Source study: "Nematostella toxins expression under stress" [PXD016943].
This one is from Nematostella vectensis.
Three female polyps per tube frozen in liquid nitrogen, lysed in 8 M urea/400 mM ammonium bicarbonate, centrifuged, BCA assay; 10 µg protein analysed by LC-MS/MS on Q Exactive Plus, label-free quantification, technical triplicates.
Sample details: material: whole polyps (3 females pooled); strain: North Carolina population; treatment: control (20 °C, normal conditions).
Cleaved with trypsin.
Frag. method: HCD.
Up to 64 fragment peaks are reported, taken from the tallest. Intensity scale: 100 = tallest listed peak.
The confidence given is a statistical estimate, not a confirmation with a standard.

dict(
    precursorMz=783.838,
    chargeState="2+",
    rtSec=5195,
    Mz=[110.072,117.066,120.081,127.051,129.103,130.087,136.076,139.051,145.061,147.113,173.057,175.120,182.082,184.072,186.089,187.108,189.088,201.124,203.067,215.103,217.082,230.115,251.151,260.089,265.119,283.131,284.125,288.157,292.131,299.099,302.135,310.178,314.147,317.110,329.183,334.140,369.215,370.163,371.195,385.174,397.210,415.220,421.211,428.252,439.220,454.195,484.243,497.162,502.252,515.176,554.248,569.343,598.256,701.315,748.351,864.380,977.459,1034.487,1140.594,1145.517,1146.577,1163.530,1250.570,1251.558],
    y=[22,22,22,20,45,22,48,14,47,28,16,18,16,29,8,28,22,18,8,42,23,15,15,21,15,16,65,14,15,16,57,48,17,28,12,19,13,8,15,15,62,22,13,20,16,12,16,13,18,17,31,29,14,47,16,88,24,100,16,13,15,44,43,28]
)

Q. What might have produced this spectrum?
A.
#1 GSGDSEGLYFDEYK (99%)

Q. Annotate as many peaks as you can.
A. [(117.066, "a(2)"), (120.081, "immonium F"), (127.051, "b(2)-H2O"), (129.103, "y(1)-H2O"), (130.087, "y(1)-NH3"), (136.076, "immonium Y"), (145.061, "b(2)"), (147.113, "y(1)"), (173.057, "int GD"), (184.072, "b(3)-H2O"), (189.088, "int SE-CO"), (203.067, "int DS"), (217.082, "int SE"), (260.089, "int SGD"), (299.099, "b(4)-H2O"), (310.178, "y(2)"), (317.110, "b(4)"), (421.211, "y(3)-H2O"), (439.220, "y(3)"), (515.176, "b(6)-H2O"), (554.248, "y(4)"), (701.315, "y(5)"), (864.380, "y(6)"), (977.459, "y(7)"), (1034.487, "y(8)"), (1145.517, "y(9)-H2O"), (1163.530, "y(9)"), (1250.570, "y(10)")]

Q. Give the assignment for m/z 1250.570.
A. At m/z 1250.570 the ion is y(10), which denotes the last 10 residues (SEGLYFDEYK), charge 1+.

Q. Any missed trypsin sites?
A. No.

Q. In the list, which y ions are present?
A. y1, y2, y3, y4, y5, y6, y7, y8, y9 and y10.

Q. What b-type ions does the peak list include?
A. b2 and b4.